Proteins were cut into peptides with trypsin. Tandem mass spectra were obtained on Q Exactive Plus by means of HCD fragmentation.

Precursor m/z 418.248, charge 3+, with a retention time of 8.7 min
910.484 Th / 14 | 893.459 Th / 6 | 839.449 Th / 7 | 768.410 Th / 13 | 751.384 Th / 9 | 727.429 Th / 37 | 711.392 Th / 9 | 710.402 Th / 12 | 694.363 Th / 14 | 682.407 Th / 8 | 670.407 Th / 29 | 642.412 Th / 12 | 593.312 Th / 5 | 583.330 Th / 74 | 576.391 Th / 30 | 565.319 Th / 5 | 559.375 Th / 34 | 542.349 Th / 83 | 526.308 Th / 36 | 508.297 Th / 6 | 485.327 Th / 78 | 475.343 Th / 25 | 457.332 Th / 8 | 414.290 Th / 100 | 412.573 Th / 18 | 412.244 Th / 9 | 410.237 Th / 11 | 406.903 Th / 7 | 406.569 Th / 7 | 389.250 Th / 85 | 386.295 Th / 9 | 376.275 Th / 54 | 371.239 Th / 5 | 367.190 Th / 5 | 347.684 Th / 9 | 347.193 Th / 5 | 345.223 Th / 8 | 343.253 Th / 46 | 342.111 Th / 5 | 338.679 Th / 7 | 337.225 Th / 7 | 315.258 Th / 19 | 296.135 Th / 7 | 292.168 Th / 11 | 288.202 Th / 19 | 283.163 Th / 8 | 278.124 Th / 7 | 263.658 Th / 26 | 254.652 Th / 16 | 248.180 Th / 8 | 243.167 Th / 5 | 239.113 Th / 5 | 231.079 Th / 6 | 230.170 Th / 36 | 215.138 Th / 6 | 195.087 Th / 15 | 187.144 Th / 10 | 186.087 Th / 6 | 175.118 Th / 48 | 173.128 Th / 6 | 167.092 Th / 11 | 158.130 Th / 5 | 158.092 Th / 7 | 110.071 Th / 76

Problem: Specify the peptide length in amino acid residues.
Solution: 10 residues in total.

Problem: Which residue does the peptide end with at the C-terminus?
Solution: Arginine [R].

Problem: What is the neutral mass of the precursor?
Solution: In daltons, 1251.722, from (m/z − 1.00728) × 3.

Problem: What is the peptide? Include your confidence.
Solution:
  (+229.16)-IAAGQGHTIR (confidence 99%)

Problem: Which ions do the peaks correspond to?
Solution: 110.071 -> immonium H; 158.092 -> y1-NH3; 167.092 -> int. GH-CO; 175.118 -> y1; 186.087 -> int. GQ; 187.144 -> int. TI-CO; 195.087 -> int. GH; 215.138 -> int. TI; 230.170 -> tag ion; 239.113 -> int. HT; 254.652 -> y4-H2O 2+; 263.658 -> y4 2+; 278.124 -> int. GHT-H2O; 283.163 -> y5-H2O 2+; 288.202 -> y2; 292.168 -> y5 2+; 296.135 -> int. GHT; 315.258 -> a1; 343.253 -> b1; 347.193 -> y6-H2O 2+; 347.684 -> y6-NH3 2+; 371.239 -> y3-H2O; 386.295 -> a2; 389.250 -> y3; 412.244 -> parent-H2O 3+; 412.573 -> parent-NH3 3+; 414.290 -> b2; 457.332 -> a3; 485.327 -> b3; 508.297 -> y4-H2O; 526.308 -> y4; 542.349 -> b4; 565.319 -> y5-H2O; 583.330 -> y5; 642.412 -> a5; 670.407 -> b5; 694.363 -> y6-NH3; 710.402 -> b6-NH3; 711.392 -> y6; 727.429 -> b6; 751.384 -> y7-NH3; 768.410 -> y7; 839.449 -> y8; 893.459 -> y9-NH3; 910.484 -> y9

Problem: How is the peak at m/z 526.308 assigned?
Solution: Assignment for m/z 526.308: y4, i.e. the last 4 residues (HTIR), charge 1+.

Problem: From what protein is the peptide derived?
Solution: Phospholipid:diacylglycerol acyltransferase-like protein (CTHT_0048370, G0SAZ8, Chaetomium thermophilum), residues 606 to 615.

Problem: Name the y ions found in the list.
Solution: y1, y2, y3, y4, y5, y6, y7, y8 and y9.